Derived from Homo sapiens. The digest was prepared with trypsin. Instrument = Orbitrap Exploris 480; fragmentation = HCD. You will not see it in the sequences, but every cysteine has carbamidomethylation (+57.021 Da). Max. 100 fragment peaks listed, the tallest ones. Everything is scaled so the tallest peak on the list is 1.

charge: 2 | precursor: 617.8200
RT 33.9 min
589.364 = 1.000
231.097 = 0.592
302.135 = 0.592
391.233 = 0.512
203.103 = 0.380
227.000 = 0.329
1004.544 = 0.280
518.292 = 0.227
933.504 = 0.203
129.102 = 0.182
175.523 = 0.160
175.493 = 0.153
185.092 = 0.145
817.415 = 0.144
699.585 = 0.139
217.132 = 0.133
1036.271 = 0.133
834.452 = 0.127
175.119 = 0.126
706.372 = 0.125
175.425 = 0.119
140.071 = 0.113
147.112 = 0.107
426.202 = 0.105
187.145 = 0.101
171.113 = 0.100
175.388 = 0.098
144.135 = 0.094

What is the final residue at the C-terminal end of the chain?
Lysine (K).

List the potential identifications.
TEAVQTVDPFK
Estimated probability: 99%

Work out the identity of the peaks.
y1 = 147.112; y3 = 391.233; y6 = 706.372; y8 = 933.504; y9 = 1004.544; b2 = 231.097; b3 = 302.135; y1-H2O = 129.102; y7-NH3 = 817.415; a2 = 203.103; internal-AV = 171.113

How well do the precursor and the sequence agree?
The computed m/z is 617.8193; the error is therefore +1.1 ppm.

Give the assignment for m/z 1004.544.
Assignment for m/z 1004.544: y9, i.e. the last 9 residues (AVQTVDPFK), charge 1+.

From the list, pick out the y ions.
y1, y3, y6, y8 and y9.